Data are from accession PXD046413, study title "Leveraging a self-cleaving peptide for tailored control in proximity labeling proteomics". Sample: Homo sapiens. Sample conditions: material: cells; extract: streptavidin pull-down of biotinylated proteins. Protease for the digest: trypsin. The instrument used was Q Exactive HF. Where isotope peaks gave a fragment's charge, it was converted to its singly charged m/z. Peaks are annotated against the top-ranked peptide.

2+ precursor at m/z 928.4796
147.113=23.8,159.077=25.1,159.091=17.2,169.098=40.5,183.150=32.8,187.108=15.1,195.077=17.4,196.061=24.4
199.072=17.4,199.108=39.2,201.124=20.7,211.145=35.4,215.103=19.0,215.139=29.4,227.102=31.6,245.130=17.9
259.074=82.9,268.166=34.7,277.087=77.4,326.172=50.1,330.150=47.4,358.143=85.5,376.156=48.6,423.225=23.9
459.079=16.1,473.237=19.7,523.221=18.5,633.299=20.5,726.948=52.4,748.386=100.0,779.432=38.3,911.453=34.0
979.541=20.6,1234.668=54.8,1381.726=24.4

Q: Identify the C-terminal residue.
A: K (lysine).

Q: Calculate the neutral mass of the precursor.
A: (m/z − 1.00728) × 2 = 1854.945 Da.

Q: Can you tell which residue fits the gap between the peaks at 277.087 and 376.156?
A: The observed gap, 99.069, agrees with the residue mass of valine (V), 99.068.

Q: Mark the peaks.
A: 147.113 (y1), 423.225 (y3), 748.386 (y6), 911.453 (y7), 1234.668 (y10), 1381.726 (y11), 277.087 (b2), 376.156 (b3), 259.074 (b2-H2O), 358.143 (b3-H2O), 183.150 (internal PL-CO), 199.108 (internal PE-CO), 211.145 (internal PL), 227.102 (internal PE), 245.130 (internal FP), 326.172 (internal PEV), 473.237 (internal PEVF)

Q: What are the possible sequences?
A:
* EM(ox)VVFPLLYPEVFEK: 99%

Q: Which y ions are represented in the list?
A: y1, y3, y6, y7, y10 and y11.

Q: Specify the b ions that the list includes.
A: b2 and b3.

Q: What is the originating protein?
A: ATPase family AAA domain-containing protein 2 (ATAD2, Q6PL18), residues 440 to 454.

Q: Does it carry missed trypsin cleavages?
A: It has none.